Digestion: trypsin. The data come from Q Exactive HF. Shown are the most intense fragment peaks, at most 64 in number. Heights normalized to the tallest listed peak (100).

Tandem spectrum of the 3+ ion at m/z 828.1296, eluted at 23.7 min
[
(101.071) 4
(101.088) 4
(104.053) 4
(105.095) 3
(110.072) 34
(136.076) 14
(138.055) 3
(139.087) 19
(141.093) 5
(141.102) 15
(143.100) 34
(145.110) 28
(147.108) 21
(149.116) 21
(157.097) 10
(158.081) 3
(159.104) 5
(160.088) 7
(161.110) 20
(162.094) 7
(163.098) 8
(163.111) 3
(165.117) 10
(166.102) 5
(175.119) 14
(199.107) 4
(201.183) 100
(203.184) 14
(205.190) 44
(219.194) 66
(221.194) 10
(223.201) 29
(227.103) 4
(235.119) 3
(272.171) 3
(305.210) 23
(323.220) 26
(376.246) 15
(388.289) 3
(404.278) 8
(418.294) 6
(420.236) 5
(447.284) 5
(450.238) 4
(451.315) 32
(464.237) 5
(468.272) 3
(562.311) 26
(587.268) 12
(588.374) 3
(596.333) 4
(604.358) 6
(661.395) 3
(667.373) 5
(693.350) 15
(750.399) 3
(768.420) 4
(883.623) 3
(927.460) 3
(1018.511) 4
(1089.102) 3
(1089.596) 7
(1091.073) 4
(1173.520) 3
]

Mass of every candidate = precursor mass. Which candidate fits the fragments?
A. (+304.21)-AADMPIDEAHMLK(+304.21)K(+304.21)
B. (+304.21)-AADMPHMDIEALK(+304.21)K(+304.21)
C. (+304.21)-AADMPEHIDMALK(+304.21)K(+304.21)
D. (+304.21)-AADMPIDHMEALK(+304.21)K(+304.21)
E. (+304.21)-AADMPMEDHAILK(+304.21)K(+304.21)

B
b and y ions matched: 7 for A, 9 for B, 6 for C, 7 for D and 6 for E.

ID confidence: fairly confident
Annotation: 104.053 imm. M, 110.072 imm. H, 305.210 whole tag, 376.246 b1, 447.284 b2, 451.315 y1, 464.237 b6^2+, 562.311 b3, 587.268 b8^2+, 693.350 b4, 927.460 b6, 1173.520 b8